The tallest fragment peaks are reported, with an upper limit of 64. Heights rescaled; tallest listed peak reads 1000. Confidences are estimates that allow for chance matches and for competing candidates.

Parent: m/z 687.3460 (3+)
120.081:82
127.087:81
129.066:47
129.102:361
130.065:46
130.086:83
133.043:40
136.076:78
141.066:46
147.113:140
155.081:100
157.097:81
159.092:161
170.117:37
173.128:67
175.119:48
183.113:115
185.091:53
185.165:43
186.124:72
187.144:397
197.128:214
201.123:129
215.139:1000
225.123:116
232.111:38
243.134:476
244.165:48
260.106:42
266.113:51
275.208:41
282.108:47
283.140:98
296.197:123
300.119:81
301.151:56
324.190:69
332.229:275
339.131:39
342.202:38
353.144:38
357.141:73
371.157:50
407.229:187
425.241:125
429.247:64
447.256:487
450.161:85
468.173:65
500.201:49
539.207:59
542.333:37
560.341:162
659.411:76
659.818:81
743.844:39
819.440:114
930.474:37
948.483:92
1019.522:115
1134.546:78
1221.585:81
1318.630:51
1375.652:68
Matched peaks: y1 +K 147.113, y2 +K 275.208, y3 +G 332.229, y4 +N[Deamidated] 447.256, y5 +I 560.341, y6 +V 659.411, y7 +C[Carbamidomethyl] 819.440, y8 +E 948.483, y9 +A 1019.522, y10 +D 1134.546, y11 +S 1221.585, y12 +P 1318.630, y12++ 659.818, y13 +G 1375.652, b2 +EL 243.134, b3 +V 342.202, y1-H2O 129.102, y1-NH3 130.086, y4-H2O 429.247, y8-H2O 930.474, y14-H2O++ 743.844, b2-H2O 225.123, b3-H2O 324.190, b4-H2O 425.241, a2 215.139, internal-GP-CO 127.087, internal-GP 155.081, internal-PS-CO 157.097, internal-VT-CO 173.128, internal-VT-H2O 183.113, internal-PS 185.091, internal-GK 186.124, internal-VT 201.123, internal-C[Carbamidomethyl]V-CO 232.111, internal-C[Carbamidomethyl]V 260.106, internal-PSD-H2O 282.108, internal-PSD 300.119, internal-N[Deamidated]GK 301.151, internal-GPSD 357.141, internal-EGPS 371.157, internal-PSDAE 500.201, Imm-C(cam) 133.043
Peptide: ELVTLEGPSDAEC[Carbamidomethyl]VIN[Deamidated]GKK
How sure: 99%
Modifications: carbamidomethylation on C13 and deamidation on N16
Molecular formula: C87H146N22O33S
Calculated mass: 2059.0143 Da
Precursor error: +0.9 ppm
Share of listed intensity explained: 73%
Bonds covered: 15 of 18
Organism: Treponema denticola
Precursor neutral mass: 2059.016 Da
Order not fixed by the main ion series: E1-L2, T4-E6

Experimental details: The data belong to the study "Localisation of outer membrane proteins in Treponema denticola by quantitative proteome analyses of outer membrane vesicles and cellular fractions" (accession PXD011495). Organism: Treponema denticola ATCC 35405. Recorded for this sample: strain: ATCC 35405. Proteins were proteolysed with trypsin. Note that the instrument was Q Exactive.